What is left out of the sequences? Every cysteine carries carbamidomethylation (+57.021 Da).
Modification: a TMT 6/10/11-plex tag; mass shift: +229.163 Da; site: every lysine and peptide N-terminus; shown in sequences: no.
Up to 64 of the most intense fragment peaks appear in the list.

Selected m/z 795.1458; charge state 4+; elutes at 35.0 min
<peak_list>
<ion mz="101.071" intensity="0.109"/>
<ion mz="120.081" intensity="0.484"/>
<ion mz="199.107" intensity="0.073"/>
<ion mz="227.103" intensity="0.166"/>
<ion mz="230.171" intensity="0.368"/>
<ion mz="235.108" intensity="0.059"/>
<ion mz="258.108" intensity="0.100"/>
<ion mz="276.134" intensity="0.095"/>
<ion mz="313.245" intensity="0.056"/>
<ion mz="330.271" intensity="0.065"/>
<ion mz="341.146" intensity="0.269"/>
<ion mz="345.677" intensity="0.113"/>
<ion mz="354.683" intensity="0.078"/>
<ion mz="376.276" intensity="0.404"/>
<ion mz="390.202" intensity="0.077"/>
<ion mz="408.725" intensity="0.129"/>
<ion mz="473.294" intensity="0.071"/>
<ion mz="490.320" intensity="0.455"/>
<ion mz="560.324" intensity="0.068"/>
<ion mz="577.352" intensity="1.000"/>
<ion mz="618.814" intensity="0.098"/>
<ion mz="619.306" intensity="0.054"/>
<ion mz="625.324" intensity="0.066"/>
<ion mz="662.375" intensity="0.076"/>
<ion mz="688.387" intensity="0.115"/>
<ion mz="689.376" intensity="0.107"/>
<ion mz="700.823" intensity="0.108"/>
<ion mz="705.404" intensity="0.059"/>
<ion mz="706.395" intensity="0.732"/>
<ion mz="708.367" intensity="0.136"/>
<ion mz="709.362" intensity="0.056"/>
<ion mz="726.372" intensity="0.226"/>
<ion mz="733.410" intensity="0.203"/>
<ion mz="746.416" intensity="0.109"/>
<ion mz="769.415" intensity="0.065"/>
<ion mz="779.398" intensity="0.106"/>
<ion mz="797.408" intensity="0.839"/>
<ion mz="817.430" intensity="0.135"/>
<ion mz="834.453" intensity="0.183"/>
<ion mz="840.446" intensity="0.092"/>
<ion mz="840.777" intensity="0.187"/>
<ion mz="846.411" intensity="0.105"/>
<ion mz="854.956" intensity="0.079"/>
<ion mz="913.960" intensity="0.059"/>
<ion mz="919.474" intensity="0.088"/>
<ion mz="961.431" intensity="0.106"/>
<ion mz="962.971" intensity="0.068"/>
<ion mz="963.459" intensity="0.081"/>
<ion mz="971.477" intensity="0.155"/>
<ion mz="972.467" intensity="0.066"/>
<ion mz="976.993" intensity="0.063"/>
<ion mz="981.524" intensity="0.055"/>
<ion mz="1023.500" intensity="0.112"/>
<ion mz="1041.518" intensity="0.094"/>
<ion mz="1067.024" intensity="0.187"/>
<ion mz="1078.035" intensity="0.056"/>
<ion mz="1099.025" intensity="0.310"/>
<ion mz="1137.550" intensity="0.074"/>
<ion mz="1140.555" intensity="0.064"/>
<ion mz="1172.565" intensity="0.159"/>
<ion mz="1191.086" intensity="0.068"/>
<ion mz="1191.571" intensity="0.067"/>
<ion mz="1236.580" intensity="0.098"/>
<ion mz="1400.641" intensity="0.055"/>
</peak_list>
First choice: M[Oxidation]FTTAPENVDKEDEDFQESNK
Probability: 99%
Precursor mass error: +3.5 ppm
Matched intensity: 81%
Source protein: Ceruloplasmin (Cp, P13635)
Location: 593-613
Organism: Rattus norvegicus
Precursor neutral mass: 3176.554 Da
Order not fixed by the main ion series: M1-T3, P6-E7
What each peak is:
101.071,imm(Q)
120.081,imm(F)
199.107,PE-CO internal
227.103,PE internal
230.171,cleaved tag
258.108,QE internal
276.134,FQ internal
341.146,PEN internal
376.276,y1
408.725,y5-H2O²⁺
473.294,y2-NH3
490.320,y2
560.324,y3-NH3
577.352,y3
625.324,b3
662.375,b4-CH4SO
688.387,y4-H2O
689.376,y4-NH3
706.395,y4
708.367,b4-H2O
726.372,b4
733.410,b5-CH4SO
769.415,a5
779.398,b5-H2O
797.408,b5
817.430,y5-NH3
834.453,y5
854.956,b11²⁺
913.960,y11²⁺
919.474,b12²⁺
962.971,y12-NH3²⁺
971.477,y12²⁺
976.993,b13²⁺
981.524,y6
1023.500,b7
1041.518,b14²⁺
1078.035,y14²⁺
1099.025,b15²⁺
1137.550,b8
1172.565,b16²⁺
1191.086,y16²⁺
1236.580,b17²⁺

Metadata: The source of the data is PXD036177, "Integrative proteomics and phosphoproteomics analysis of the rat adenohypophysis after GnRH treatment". Taxon: Rattus norvegicus. Conditions of this sample: material: adenohypophysis; multiplexed conditions: negative control and GnRH (gonadorelin) treated. The sample was digested using trypsin. Fragmentation was carried out by HCD, with Q Exactive HF as the instrument.